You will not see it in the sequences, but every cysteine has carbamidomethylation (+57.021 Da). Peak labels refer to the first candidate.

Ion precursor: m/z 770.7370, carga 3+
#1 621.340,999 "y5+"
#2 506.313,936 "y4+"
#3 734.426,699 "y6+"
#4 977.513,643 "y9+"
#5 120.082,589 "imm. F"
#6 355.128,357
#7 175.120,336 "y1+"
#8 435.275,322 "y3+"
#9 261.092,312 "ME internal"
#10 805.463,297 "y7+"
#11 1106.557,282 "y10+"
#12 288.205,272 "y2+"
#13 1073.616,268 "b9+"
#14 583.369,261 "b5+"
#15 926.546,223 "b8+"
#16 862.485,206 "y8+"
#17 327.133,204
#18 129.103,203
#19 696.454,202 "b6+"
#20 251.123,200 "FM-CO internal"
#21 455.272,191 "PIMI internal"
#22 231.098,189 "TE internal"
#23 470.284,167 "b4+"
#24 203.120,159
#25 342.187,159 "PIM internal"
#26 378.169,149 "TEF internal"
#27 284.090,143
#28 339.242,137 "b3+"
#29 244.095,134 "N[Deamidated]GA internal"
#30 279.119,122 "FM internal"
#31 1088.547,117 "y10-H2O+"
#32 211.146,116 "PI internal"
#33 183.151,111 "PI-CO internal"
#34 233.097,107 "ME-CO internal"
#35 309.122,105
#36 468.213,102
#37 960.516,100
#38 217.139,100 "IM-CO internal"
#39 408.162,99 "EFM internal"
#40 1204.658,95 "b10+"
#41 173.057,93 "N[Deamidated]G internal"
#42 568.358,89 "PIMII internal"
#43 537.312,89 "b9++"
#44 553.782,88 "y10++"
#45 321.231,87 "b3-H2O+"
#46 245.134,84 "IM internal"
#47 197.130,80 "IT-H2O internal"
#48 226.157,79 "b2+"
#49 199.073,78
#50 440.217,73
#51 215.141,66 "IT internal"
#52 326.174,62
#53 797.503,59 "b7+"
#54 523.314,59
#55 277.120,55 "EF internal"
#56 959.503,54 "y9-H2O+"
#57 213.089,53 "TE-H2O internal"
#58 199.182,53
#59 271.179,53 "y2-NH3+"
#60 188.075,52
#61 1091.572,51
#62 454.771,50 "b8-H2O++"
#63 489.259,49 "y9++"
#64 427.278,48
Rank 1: KPIMIITEFMEN[Deamidated]GALDAFLR
Est. probability: 99%
Alternatives: none
PTMs: deamidation on N12; Elemental formula: C105H168N24O30S2; Mass error: +4.0 ppm; Matched intensity: 85%; Cleavages seen: 18 of 19; Taxon: Homo sapiens; Observed mass: 2309.189 Da; Order not fixed by the main ion series: K1-P2

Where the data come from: The sample derives from Homo sapiens. Digestion: trypsin. Fragmentation mode: HCD.